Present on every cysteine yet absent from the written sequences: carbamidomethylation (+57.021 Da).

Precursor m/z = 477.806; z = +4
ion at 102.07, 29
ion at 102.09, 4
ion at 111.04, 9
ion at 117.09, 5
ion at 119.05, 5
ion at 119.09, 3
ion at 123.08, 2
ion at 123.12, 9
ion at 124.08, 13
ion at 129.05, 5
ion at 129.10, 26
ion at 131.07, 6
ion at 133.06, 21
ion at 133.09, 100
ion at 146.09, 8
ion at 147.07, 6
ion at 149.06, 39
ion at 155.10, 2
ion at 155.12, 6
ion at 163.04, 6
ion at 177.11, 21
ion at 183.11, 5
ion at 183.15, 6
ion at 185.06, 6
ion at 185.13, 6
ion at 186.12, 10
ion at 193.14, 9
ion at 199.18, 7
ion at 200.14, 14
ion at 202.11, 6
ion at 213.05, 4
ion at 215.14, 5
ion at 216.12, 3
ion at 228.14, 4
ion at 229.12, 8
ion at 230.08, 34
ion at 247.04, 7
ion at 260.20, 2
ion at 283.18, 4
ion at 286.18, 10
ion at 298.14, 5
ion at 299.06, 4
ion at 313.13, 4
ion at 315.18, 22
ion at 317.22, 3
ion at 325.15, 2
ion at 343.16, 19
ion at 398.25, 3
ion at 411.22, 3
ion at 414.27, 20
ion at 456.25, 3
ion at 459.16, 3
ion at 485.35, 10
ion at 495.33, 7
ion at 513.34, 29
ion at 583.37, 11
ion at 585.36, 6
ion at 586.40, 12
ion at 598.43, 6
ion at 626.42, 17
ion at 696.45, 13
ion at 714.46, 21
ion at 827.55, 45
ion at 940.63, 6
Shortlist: {"KTLAVLLDNILQRIGKL": "99%"}
Modified residues: none | Molecular formula: C87H158N24O23 | Theoretical neutral mass: 1907.1932 Da | Explained intensity: 29% | Protein's organism: Homo sapiens | Measured neutral mass: 1907.195 Da | Order taken from the database: K1-A4, D8-N9, R13-I14, K16-L17
Fragment ions: 260.20: y2, 317.22: y3, 586.40: y5, 714.46: y6, 827.55: y7, 940.63: y8, 585.36: y10++, 414.27: b4, 513.34: b5, 626.42: b6, 495.33: b5-H2O, 485.35: a5, 598.43: a6, 286.18: internal TLA, 343.16: internal LDN, 398.25: internal LQR, 456.25: internal LLDN

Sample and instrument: The sample derives from Homo sapiens. Recorded for this sample: strain: EBV-transformed B-lymphoblastoid cell line; material: cells; medium: RPMI with 10% fetal calf serum; extract: HLA-DQ bound peptides, anti-DQ affinity purification and acid elution; method: nano-LC C18, Q Exactive data-dependent acquisition, positive mode. Fragmentation method: HCD.